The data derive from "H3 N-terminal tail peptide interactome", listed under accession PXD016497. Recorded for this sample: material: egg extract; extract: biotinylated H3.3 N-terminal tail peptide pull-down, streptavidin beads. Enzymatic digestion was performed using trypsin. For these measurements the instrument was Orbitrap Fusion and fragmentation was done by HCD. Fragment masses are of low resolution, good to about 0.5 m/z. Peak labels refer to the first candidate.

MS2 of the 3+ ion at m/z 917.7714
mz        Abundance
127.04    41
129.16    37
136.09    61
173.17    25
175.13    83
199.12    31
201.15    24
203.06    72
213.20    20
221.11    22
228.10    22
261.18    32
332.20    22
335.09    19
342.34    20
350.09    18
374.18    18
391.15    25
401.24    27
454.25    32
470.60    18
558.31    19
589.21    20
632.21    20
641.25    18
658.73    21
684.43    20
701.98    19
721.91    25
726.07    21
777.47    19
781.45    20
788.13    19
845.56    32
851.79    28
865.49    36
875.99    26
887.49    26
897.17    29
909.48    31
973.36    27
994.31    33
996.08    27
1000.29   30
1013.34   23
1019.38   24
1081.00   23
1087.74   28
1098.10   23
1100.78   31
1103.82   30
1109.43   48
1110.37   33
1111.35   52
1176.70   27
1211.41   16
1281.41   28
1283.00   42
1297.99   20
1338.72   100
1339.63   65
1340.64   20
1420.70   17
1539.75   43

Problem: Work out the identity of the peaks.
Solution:
mz,ion
1338.72,y12
175.13,a2
203.06,b2
1339.63,y12 13C
136.09,imm(Y)
1109.43,y9
129.16,y1-H2O
994.31,y8
1110.37,y9 13C
454.25,y4
1000.29,y18^2+
1281.41,y11
401.24,b4-H2O
391.15,a4
721.91,y19^3+
332.20,b3
589.21,b6
684.43,y6
777.47,b15-H2O^2+
641.25,y11^2+

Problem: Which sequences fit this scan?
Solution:
* AMESLGYNLYASLGTADFYTEHGIK (0.99)